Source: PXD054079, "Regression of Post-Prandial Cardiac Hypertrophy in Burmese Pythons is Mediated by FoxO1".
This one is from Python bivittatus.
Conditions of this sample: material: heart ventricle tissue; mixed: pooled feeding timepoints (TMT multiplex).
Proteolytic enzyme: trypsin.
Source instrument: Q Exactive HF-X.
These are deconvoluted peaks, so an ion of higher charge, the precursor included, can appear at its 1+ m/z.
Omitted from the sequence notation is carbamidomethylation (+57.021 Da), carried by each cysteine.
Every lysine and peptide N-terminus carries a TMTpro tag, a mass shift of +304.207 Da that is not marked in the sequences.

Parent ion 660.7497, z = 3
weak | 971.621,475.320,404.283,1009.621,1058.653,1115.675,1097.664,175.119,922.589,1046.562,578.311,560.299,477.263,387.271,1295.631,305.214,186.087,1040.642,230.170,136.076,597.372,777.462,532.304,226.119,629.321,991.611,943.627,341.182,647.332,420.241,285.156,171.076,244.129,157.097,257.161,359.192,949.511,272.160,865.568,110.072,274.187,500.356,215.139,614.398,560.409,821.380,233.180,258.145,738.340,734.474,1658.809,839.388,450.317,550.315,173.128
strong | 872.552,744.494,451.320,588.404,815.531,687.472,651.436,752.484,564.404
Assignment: VAIVGAGVSGLTSIK, firm
Monoisotopic mass: 1979.2276 Da
Error: -0.2 ppm
Backbone bonds with an ion: 14 of 14
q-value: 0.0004
Protein match: Flavin-containing monooxygenase (LOC103050505, A0A9F2RBE5)
Assigned peaks: [(872.552, "b7"), (744.494, "b5"), (451.320, "y1"), (588.404, "b3"), (815.531, "b6"), (687.472, "b4"), (651.436, "y3"), (752.484, "y4"), (564.404, "y2"), (971.621, "b8"), (475.320, "b2"), (404.283, "b1"), (1009.621, "y7"), (1058.653, "b9"), (1115.675, "b10"), (1097.664, "b10-H2O"), (922.589, "y6"), (305.214, "tag ion"), (186.087, "int. GAG"), (1040.642, "b9-H2O"), (226.119, "int. GVS-H2O"), (991.611, "y7-H2O"), (943.627, "a8"), (285.156, "int. VGAG"), (244.129, "int. GVS"), (157.097, "int. VG"), (359.192, "int. SGLT"), (272.160, "int. GLT"), (865.568, "y5"), (215.139, "int. LT"), (560.409, "a3"), (258.145, "int. SGL"), (734.474, "y4-H2O")]